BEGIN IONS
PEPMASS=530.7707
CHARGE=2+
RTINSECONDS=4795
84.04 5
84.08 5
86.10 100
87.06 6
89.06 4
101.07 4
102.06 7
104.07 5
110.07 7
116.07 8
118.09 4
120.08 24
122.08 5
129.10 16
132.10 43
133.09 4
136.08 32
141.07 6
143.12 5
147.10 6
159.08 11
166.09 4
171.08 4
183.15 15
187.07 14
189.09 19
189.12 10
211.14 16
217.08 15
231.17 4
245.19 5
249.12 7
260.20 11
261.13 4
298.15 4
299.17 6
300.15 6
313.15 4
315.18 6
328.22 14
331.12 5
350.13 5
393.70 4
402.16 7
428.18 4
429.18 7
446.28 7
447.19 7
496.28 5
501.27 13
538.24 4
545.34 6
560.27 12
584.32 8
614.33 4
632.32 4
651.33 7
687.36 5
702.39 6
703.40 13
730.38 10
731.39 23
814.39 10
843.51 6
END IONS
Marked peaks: 132.10: y1 +L; 189.12: y2 +G; 501.27: y5 +PSQ; 187.07: b2 +GE; 300.15: b3 +L; 447.19: b4 +M(+15.99); 560.27: b5 +L; 299.17: y3-H2O; 429.18: b4-H2O; 496.28: b5-CH4SO; 159.08: a2; 313.15: internal-PSQ; 84.04: immonium E-H2O; 86.10: immonium L/I; 101.07: immonium Q; 102.06: immonium E
Leading candidate: GELM(+15.99)LPSQGL (0.99)
Share of listed intensity explained: 39% | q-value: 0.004 | Protein match: Centrosomal protein of 164 kDa (CEP164, Q9UPV0)

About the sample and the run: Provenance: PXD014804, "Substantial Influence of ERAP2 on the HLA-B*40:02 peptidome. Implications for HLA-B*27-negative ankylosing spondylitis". Organism(s): Homo sapiens. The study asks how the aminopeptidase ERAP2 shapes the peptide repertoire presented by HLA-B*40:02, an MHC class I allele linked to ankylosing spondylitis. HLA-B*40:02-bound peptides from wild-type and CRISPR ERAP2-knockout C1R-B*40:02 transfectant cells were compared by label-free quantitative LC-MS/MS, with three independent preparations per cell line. Sample details: strain: HMy2.C1R transfected with HLA-B*40:02; material: B lymphoblastoid cells; extract: HLA class I-bound peptides (W6/32 immunoaffinity, acid elution). Measurement was carried out with no protease digestion. Mass spectrometer Q Exactive, fragmentation HCD.